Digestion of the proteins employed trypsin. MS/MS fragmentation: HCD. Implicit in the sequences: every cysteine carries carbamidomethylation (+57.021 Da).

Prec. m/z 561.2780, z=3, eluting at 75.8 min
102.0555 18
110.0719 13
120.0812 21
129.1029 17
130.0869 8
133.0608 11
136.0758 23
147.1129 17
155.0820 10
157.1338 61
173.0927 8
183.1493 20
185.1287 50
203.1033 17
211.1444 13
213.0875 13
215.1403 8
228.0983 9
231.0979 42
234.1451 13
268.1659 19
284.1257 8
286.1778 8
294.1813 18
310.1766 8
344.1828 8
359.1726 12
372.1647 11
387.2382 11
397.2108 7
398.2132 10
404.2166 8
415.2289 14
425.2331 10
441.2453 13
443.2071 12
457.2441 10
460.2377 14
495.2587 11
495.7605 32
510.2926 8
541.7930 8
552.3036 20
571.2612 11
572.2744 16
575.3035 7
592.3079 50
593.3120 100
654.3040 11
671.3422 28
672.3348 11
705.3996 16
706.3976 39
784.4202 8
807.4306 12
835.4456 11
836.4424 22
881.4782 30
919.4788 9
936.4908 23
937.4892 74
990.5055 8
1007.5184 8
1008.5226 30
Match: AYHAQTEPIVDFYK 99%
Molecular formula: C79H112N18O23; Matched intensity: 23%; Cleavages seen: 10 of 13; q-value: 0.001; Cleavage: one end was not made by the enzyme
Peak annotations:
| m/z | ion |
|---|---|
| 881.48 | y7 |
| 671.34 | y5 |
| 136.08 | imm(Y) |
| 120.08 | imm(F) |
| 102.06 | imm(E) |
| 147.11 | y1 |
| 129.10 | y1-H2O |
| 572.27 | y4 |
| 441.25 | y7 2+ |
| 110.07 | imm(H) |
| 443.21 | b4 |
| 372.16 | b3 |
| 654.30 | b6-H2O |
| 571.26 | b5 |
| 457.24 | y3 |
| 130.09 | y1-NH3 |
| 784.42 | y6 |
| 310.18 | y2 |